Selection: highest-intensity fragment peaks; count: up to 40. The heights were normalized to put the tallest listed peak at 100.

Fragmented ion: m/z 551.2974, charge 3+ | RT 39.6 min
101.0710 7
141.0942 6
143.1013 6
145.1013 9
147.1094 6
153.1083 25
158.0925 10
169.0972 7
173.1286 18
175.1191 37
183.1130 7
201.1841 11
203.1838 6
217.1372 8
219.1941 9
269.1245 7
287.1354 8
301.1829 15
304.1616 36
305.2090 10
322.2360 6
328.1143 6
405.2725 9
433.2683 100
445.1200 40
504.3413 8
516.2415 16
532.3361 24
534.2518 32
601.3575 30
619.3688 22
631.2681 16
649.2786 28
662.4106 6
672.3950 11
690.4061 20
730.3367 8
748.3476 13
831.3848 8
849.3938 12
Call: [iTRAQ8plex]-QVSALTVDTEER (very high)
Mods: an iTRAQ 8-plex tag on the N-terminus | Precursor mass error: -1.7 ppm | Share of listed intensity explained: 71% | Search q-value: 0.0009 | Precursor neutral mass: 1650.870 Da | Residues the ladder does not order: T9-E10
Peaks accounted for:
101.0710 7 imm(Q)
141.0942 6 unassigned
143.1013 6 unassigned
145.1013 9 unassigned
147.1094 6 unassigned
153.1083 25 unassigned
158.0925 10 y1-NH3
169.0972 7 unassigned
173.1286 18 unassigned
175.1191 37 y1
183.1130 7 unassigned
201.1841 11 unassigned
203.1838 6 unassigned
217.1372 8 unassigned
219.1941 9 unassigned
269.1245 7 unassigned
287.1354 8 y2-NH3
301.1829 15 unassigned
304.1616 36 y2
305.2090 10 whole tag
322.2360 6 unassigned
328.1143 6 unassigned
405.2725 9 a1
433.2683 100 b1
445.1200 40 unassigned
504.3413 8 a2
516.2415 16 y4-H2O
532.3361 24 b2
534.2518 32 y4
601.3575 30 b3-H2O
619.3688 22 b3
631.2681 16 y5-H2O
649.2786 28 y5
662.4106 6 a4
672.3950 11 b4-H2O
690.4061 20 b4
730.3367 8 y6-H2O
748.3476 13 y6
831.3848 8 y7-H2O
849.3938 12 y7

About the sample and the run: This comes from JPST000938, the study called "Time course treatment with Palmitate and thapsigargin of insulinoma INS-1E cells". Sample origin: Rattus rattus. Protease: trypsin. Instrument: LTQ Orbitrap Velos (fragmentation by HCD).